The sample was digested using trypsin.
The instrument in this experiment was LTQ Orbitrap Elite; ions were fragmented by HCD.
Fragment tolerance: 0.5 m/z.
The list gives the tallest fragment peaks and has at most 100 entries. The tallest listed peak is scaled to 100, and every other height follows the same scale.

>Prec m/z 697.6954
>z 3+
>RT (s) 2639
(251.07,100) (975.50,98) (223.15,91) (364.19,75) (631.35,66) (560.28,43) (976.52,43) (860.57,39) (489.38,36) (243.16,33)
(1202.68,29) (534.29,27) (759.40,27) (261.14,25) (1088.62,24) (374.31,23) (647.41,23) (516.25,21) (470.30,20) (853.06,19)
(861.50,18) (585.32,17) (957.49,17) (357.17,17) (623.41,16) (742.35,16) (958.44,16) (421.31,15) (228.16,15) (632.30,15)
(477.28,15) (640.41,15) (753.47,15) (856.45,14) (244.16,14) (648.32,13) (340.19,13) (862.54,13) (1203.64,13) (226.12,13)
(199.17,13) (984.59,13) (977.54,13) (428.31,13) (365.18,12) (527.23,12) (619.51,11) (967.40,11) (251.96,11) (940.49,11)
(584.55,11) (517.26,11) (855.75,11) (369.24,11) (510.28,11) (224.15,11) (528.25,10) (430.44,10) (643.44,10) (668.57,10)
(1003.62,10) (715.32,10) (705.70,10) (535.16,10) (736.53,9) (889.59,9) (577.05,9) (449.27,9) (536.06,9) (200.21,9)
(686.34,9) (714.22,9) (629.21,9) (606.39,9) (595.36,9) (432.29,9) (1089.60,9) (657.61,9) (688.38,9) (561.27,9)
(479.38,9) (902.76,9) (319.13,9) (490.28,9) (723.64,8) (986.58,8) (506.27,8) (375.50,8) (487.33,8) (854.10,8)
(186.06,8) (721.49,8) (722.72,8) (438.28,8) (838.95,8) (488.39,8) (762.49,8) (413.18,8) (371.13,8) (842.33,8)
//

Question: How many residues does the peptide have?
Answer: A total of 19 residues.

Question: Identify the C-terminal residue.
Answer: K = lysine.

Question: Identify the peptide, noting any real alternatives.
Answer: SYILGINQNIDTQAADLNK
Match confidence: 0.99

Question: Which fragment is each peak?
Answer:
223.15  a2
243.16  y2-H2O
251.07  b2
261.14  y2
364.19  b3
365.18  b3 13C
371.13  y7-H2O²⁺
374.31  y3
375.50  y3 13C
449.27  a4
477.28  b4
489.38  y4
490.28  y4 13C
516.25  b5-H2O
534.29  b5
535.16  b5 13C
560.28  y5
561.27  y5 13C
631.35  y6
632.30  y6 13C
647.41  b6
742.35  y7-NH3
759.40  y7
842.33  y8-H2O
860.57  y8
861.50  y8 13C
889.59  b8
975.50  y9
976.52  y9 13C
1003.62  b9
1088.62  y10
1089.60  y10 13C
1202.68  y11
1203.64  y11 13C